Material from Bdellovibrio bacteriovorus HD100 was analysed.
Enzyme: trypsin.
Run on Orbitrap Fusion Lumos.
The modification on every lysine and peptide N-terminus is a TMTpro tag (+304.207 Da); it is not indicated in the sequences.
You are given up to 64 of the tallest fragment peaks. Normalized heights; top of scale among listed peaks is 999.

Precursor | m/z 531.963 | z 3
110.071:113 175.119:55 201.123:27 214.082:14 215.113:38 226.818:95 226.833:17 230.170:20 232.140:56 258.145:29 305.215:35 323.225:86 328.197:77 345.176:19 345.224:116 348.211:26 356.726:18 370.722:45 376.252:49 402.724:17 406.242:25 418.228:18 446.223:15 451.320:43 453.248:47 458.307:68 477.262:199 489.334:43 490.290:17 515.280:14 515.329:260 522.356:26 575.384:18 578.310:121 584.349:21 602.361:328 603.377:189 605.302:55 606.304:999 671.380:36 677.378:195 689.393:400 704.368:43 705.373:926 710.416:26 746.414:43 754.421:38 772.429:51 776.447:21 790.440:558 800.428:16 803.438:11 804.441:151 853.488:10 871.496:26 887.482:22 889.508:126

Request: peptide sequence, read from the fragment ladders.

Precursor m/z 531.963, charge 3+, neutral mass 1592.867 Da.

y ladder, read from the C-terminal end, beginning with water plus a proton (19.018):
y1 175.119: +156.101 = R
y2 232.140: +57.021 = G
y3 345.224: +113.084 = L/I
y4 458.307: +113.083 = L/I
y5 515.329: +57.022 = G
y6 602.361: +87.032 = S
y7 689.393: +87.032 = S
y8 790.440: +101.047 = T
y9 889.508: +99.068 = V
Taking the last y ion from MH+ leaves 704.37 = a stretch that the mass alone does not identify

The b ions, taken from the N-terminus, build up from a proton (1.007):
b2 477.262: +476.255 = a gap that fits D + G, after taking off the terminal +304.21 (order open)
b3 606.304: +129.042 = E
b4 705.373: +99.069 = V
b5 804.441: +99.068 = V

Result: (476.255 Da)EVVTSSGLLGR, incomplete where a mass is shown. L stands for leucine or isoleucine, which have the same mass.

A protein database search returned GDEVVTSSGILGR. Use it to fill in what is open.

(+304.21)-GD weighs 476.256, for the gap of 476.255.
Calculated mass 1592.869 Da; observed 1592.867 Da.

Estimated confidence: 0.99
Matched peaks: 175.119 (y1) | 201.123 (VT internal) | 215.113 (y2-NH3) | 232.140 (y2) | 258.145 (SGI internal) | 305.215 (cleaved tag) | 328.197 (y3-NH3) | 345.176 (SSGI internal) | 345.224 (y3) | 458.307 (y4) | 477.262 (b2) | 515.329 (y5) | 578.310 (a3) | 584.349 (y6-H2O) | 602.361 (y6) | 606.304 (b3) | 671.380 (y7-H2O) | 677.378 (a4) | 689.393 (y7) | 705.373 (b4) | 772.429 (y8-H2O) | 776.447 (a5) | 790.440 (y8) | 804.441 (b5) | 871.496 (y9-H2O) | 887.482 (b6-H2O) | 889.508 (y9)